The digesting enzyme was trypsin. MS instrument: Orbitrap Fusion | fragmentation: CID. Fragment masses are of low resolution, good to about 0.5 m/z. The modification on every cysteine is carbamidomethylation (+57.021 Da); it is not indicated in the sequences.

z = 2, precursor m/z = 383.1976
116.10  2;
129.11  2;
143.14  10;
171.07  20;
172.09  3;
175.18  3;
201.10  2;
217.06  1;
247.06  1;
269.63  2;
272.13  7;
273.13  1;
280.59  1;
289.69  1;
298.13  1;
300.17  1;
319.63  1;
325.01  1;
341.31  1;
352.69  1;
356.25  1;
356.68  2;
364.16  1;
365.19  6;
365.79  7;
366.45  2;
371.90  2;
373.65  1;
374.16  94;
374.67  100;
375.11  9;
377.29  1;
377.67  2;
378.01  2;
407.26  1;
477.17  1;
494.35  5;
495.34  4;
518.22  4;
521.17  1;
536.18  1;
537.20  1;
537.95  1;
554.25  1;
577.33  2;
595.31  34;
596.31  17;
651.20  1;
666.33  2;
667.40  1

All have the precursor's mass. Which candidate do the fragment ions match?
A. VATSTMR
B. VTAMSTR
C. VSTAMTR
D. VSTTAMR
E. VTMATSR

The answer is A. Matched b and y fragment ions: 8 for A, 5 for B, 4 for C, 4 for D and 3 for E.

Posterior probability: 98%
Marked peaks: 143.14 a(2); 171.07 b(2); 175.18 y(1); 272.13 b(3); 374.67 prec-H2O++; 494.35 y(4); 595.31 y(5); 596.31 y(5) isotope; 666.33 y(6); 667.40 y(6) isotope